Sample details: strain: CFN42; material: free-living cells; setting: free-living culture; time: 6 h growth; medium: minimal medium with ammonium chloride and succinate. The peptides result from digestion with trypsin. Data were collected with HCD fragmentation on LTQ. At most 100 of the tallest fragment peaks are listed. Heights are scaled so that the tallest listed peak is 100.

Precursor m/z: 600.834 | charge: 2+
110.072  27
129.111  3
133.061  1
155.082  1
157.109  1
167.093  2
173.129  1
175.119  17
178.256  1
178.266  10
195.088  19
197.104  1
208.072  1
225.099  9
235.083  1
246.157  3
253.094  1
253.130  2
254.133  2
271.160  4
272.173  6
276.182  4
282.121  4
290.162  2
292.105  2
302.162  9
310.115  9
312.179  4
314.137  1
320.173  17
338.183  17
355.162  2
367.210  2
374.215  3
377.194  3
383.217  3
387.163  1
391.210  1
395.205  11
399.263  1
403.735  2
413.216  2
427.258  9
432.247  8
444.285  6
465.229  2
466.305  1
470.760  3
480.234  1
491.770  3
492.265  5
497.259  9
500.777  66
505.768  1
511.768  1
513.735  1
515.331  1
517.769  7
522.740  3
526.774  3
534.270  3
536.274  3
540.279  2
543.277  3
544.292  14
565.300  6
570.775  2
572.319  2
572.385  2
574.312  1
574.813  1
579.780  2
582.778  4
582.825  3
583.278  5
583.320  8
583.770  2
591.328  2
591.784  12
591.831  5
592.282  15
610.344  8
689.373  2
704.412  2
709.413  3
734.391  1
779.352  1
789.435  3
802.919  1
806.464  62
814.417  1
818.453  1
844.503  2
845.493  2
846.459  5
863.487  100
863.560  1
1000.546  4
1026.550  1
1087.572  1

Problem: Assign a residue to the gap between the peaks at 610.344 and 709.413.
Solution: Taking the difference yields 99.069, in agreement with valine (V), residue mass 99.068.

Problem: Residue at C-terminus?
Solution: R = arginine.

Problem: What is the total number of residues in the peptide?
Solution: 11 residues in total.

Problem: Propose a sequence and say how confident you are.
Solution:
#1 LSHGPVINHAR (very strong, 99%)

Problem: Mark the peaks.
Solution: 110.072 [immonium H] | 155.082 [internal GP] | 157.109 [y1-H2O] | 167.093 [internal HG-CO] | 173.129 [a2] | 175.119 [y1] | 195.088 [internal HG] | 197.104 [internal SH-CO] | 225.099 [internal SH] | 246.157 [y2] | 282.121 [internal SHG] | 320.173 [b3-H2O] | 338.183 [b3] | 367.210 [a4] | 377.194 [b4-H2O] | 383.217 [y3] | 391.210 [internal HGPV] | 395.205 [b4] | 403.735 [y7++] | 432.247 [y8++] | 480.234 [y4-NH3] | 497.259 [y4] | 500.777 [y9++] | 544.292 [y10++] | 591.328 [b6] | 591.831 [prec-H2O++] | 610.344 [y5] | 704.412 [b7] | 709.413 [y6] | 789.435 [y7-NH3] | 806.464 [y7] | 818.453 [b8] | 846.459 [y8-NH3] | 863.487 [y8] | 1000.546 [y9] | 1026.550 [b10] | 1087.572 [y10]

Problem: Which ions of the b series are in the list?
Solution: b3, b4, b6, b7, b8 and b10.

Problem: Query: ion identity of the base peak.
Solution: m/z 863.487 corresponds to y8, i.e. the last 8 residues (GPVINHAR), charge 1+.